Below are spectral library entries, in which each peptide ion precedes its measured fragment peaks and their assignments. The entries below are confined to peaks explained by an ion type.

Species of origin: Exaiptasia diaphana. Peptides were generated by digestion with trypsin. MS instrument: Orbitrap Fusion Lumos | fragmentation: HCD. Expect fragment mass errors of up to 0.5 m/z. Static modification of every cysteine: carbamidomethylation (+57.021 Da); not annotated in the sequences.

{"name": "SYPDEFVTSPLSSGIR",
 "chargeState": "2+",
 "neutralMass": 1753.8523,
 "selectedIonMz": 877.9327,
 "peak_list": [[120.2, 118, "immonium F"], [136.2, 123, "immonium Y"], [175.2, 116, "y1"], [223.3, 267, "a2"], [251.2, 169, "b2"], [729.5, 452, "y7"], [730.5, 186, "y7 isotope"], [816.5, 450, "y8"], [817.6, 187, "y8 isotope"], [917.6, 1000, "y9"], [918.6, 562, "y9 isotope"], [1016.7, 557, "y10"], [1017.6, 357, "y10 isotope"], [1163.7, 288, "y11"], [1164.7, 237, "y11 isotope"], [1292.8, 99, "y12"]]}
Confidence in the match: 99%